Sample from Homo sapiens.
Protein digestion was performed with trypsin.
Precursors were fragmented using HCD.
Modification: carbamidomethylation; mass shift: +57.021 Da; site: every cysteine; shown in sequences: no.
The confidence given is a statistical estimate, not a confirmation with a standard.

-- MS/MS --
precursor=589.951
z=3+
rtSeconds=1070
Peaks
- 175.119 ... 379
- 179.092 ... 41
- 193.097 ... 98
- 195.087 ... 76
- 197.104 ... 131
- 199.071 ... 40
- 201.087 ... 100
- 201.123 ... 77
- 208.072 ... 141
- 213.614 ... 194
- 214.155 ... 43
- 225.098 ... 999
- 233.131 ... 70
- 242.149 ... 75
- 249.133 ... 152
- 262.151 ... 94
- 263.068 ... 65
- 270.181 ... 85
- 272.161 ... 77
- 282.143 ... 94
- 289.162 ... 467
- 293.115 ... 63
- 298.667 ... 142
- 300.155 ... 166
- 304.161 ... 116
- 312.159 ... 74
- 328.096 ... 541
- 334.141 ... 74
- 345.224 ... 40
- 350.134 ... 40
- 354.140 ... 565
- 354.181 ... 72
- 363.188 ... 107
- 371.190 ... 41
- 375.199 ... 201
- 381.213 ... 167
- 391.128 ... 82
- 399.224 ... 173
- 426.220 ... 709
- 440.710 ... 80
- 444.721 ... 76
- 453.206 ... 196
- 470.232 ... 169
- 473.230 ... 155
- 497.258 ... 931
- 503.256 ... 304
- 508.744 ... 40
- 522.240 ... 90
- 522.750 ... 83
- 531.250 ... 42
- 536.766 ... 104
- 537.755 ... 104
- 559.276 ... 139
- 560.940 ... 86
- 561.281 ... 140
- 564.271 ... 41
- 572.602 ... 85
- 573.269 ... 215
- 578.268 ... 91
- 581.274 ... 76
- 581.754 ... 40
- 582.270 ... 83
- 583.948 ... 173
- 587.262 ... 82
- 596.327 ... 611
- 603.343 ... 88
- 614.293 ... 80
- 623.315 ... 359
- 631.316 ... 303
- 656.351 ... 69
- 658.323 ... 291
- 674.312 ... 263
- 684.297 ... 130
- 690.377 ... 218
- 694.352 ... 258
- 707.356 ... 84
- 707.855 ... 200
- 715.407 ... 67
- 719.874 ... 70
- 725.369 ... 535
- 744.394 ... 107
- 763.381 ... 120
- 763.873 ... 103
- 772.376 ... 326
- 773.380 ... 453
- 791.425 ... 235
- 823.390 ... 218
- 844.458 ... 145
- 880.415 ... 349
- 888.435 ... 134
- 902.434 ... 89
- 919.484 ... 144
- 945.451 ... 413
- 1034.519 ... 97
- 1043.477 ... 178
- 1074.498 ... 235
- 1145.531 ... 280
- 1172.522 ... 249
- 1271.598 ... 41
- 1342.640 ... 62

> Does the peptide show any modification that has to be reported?
Yes, it bears acetylation on K5.

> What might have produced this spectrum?
SHEVK[Acetyl]AEGYEVAHGGR (confidence 99%)

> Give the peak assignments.
| m/z | ion |
|---|---|
| 175.12 | y1 |
| 195.09 | int. HG |
| 197.10 | a2 |
| 201.09 | int. AE |
| 213.61 | y4^2 |
| 214.16 | int. K[Acetyl]A-CO |
| 225.10 | b2 |
| 242.15 | int. K[Acetyl]A |
| 249.13 | y5^2 |
| 270.18 | int. VK[Acetyl] |
| 282.14 | int. EVA-H2O |
| 289.16 | y3 |
| 293.12 | int. YE |
| 298.67 | y6^2 |
| 300.16 | int. EVA |
| 312.16 | b5^2 |
| 350.13 | int. EGY |
| 354.14 | b3 |
| 354.18 | y7-H2O^2 |
| 363.19 | y7^2 |
| 371.19 | int. K[Acetyl]AE |
| 381.21 | int. EVK[Acetyl]-H2O |
| 399.22 | int. EVK[Acetyl] |
| 426.22 | y4 |
| 440.71 | b8^2 |
| 444.72 | y8^2 |
| 453.21 | b4 |
| 473.23 | y9^2 |
| 497.26 | y5 |
| 522.24 | b9^2 |
| 537.76 | y10^2 |
| 560.94 | y15^3 |
| 564.27 | y11-H2O^2 |
| 573.27 | y11^2 |
| 583.95 | p-H2O^3 |
| 596.33 | y6 |
| 623.32 | b5 |
| 658.32 | y12^2 |
| 694.35 | b6 |
| 707.36 | y7-H2O |
| 707.86 | y13^2 |
| 725.37 | y7 |
| 763.38 | y14-H2O^2 |
| 763.87 | y14-NH3^2 |
| 772.38 | y14^2 |
| 823.39 | b7 |
| 880.42 | b8 |
| 888.44 | y8 |
| 945.45 | y9 |
| 1043.48 | b9 |
| 1074.50 | y10 |
| 1145.53 | y11 |
| 1172.52 | b10 |
| 1271.60 | b11 |
| 1342.64 | b12 |